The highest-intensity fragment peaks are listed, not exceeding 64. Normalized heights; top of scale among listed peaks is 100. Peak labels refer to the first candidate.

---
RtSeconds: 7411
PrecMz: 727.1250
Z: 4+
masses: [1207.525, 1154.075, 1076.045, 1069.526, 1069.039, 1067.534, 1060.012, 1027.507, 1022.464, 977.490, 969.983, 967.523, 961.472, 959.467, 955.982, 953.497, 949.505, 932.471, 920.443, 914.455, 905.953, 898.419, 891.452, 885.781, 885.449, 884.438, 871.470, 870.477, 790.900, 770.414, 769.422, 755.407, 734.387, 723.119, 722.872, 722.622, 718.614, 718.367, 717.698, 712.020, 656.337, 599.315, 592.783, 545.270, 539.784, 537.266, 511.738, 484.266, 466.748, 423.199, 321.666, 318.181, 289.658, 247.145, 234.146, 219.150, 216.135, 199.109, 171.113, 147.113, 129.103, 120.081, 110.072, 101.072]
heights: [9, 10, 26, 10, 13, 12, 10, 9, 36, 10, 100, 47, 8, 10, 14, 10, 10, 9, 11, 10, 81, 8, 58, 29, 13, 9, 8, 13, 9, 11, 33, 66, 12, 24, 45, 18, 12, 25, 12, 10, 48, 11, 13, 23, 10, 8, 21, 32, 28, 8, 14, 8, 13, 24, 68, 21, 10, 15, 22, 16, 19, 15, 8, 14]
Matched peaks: 969.983 is b(17)^2+, 905.953 is b(16)^2+, 234.146 is y(2), 755.407 is b(7), 891.452 is b(24)^3+, 656.337 is y(6), 967.523 is y(9), 722.872 is parent-17^4+, 769.422 is y(7), 484.266 is y(9)^2+, 1076.045 is y(19)^2+, 723.119 is parent-17^4+ iso1, 545.270 is b(5), 171.113 is int LG, 129.103 is y(1)-18, 722.622 is parent-18^4+, 147.113 is y(1), 199.109 is int TP, 321.666 is b(6)^2+, 101.072 is imm(Q), 1069.039 is b(19)^2+, 870.477 is y(8), 717.698 is y(19)^3+, 1067.534 is y(19)-17^2+, 599.315 is y(5), 920.443 is y(16)^2+, 953.497 is b(9), 216.135 is y(2)-18, 949.505 is y(9)-18, 1060.012 is b(19)-18^2+, 1154.075 is b(21)^2+, 539.784 is y(10)-17^2+, 1027.507 is y(18)^2+, 790.900 is b(14)^2+, 423.199 is int GHLD, 961.472 is b(17)-17^2+, 110.072 is imm(H)
First choice: (+42.01)-SSARTPLPTLNERDTEQPTLGHLDSK
Posterior probability: 0.99
Mods: acetylation on the N-terminus
Mass error: +4.5 ppm
Protein: Serine/threonine-protein kinase MARK2 (MARK2, Q7KZI7)
Residues: 2-27
Organism: Homo sapiens
Order not shown by the fragments: S1-T5, N11-D14, T15-E16, H22-D24

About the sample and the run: Sample from Homo sapiens. Experimental condition: material: colorectal tissue, microdissected cells (FFPE); clinical group: adenoma. Protease used: trypsin. Fragmented by HCD.